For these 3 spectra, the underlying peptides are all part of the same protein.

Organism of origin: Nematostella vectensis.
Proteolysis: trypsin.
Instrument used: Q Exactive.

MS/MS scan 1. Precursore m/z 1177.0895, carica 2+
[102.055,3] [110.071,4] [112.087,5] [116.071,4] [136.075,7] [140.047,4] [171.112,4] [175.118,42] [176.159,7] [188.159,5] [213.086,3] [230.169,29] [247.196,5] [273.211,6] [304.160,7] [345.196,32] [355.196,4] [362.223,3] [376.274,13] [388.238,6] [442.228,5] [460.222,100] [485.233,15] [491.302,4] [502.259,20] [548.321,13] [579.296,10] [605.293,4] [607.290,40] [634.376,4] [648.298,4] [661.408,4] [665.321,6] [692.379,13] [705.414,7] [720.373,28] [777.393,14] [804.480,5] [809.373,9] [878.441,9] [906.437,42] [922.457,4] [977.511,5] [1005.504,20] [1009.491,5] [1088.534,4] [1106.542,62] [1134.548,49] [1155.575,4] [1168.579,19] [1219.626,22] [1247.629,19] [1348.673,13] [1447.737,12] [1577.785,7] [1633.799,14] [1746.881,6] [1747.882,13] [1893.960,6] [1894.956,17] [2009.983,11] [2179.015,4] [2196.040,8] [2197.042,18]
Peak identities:
- 102.06: imm E
- 112.09: imm R-17
- 136.08: imm Y
- 171.11: LG internal
- 175.12: y1
- 230.17: tag ion
- 304.16: y2
- 345.20: b1
- 355.20: PSLG internal
- 442.23: PSLGS internal
- 460.22: b2
- 485.23: y4-17
- 502.26: y4
- 579.30: a3
- 605.29: PSLGSY internal
- 607.29: b3
- 648.30: y5-17
- 665.32: y5
- 692.38: a4
- 720.37: b4
- 777.39: b5
- 809.37: y7
- 878.44: a6
- 906.44: b6
- 922.46: y8
- 977.51: a7
- 1005.50: b7
- 1009.49: y9
- 1088.53: y10-18
- 1106.54: y10
- 1134.55: b8
- 1168.58: precursor-17(2+)
- 1219.63: y11
- 1247.63: b9
- 1348.67: y12
- 1447.74: y13
- 1633.80: y15
- 1746.88: y16
- 1893.96: y17
Sequence: [TMT6plex]-DDFLGEVEIPSLGSYPTER 99%

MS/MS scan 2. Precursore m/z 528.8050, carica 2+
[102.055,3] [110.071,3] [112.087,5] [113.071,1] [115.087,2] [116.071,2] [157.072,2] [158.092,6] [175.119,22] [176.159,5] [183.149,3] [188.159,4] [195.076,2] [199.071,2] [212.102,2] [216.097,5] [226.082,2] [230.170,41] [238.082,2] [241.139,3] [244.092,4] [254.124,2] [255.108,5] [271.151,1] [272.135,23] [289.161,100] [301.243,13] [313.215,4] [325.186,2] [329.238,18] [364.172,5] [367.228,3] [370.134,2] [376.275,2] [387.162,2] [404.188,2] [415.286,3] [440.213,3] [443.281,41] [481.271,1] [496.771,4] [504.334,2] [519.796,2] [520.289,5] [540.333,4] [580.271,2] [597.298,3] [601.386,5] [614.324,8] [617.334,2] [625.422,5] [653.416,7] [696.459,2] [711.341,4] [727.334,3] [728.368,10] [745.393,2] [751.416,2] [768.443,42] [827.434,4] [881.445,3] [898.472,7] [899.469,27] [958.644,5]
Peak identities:
- 112.09: imm R-17
- 158.09: y1-17
- 175.12: y1
- 212.10: NP internal
- 230.17: tag ion
- 271.15: y2-18
- 272.14: y2-17
- 289.16: y2
- 301.24: a1
- 325.19: NPI internal
- 329.24: b1
- 387.16: y3-17
- 404.19: y3
- 415.29: a2
- 440.21: NPID internal
- 443.28: b2
- 519.80: precursor-18(2+)
- 520.29: precursor-17(2+)
- 540.33: b3
- 597.30: y5-17
- 614.32: y5
- 625.42: a4
- 653.42: b4
- 711.34: y6-17
- 728.37: y6
- 751.42: b5-17
- 768.44: b5
Sequence: [TMT6plex]-VNPIDNR 99%

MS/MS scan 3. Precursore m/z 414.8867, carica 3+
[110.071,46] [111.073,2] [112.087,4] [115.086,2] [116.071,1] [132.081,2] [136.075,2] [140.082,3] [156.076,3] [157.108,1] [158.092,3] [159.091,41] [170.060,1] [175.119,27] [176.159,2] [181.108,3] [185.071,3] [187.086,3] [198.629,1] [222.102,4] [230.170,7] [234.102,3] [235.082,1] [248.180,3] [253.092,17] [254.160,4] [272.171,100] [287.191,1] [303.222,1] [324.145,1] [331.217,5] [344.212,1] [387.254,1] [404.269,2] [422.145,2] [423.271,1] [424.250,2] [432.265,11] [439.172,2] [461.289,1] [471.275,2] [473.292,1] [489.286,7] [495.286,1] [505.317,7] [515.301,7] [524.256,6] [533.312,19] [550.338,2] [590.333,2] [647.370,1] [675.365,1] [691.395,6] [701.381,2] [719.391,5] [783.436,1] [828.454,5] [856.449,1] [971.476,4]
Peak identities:
- 110.07: imm H
- 111.07: imm H M+1
- 112.09: imm R-17
- 157.11: y1-18
- 158.09: y1-17
- 159.09: imm W
- 175.12: y1
- 230.17: tag ion
- 253.09: HD internal
- 254.16: y2-18
- 272.17: y2
- 303.22: a1
- 324.15: WH internal
- 331.22: b1
- 404.27: a2
- 432.27: b2
- 439.17: WHD internal
- 505.32: a3
- 515.30: b3-18
- 524.26: y4
- 533.31: b3
- 691.40: a4
- 701.38: b4-18
- 719.39: b4
- 828.45: a5
- 856.45: b5
- 971.48: b6
Sequence: [TMT6plex]-TTTWHDPR 99%

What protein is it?
HECT-type E3 ubiquitin transferase (NEMVEDRAFT_v1g161803, A7RR93).

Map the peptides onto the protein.
VNPIDNR (94-100), DDFLGEVEIPSLGSYPTER (114-132), TTTWHDPR (532-539).

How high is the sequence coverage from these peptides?
Covered: 34 of 989 residues = 3%.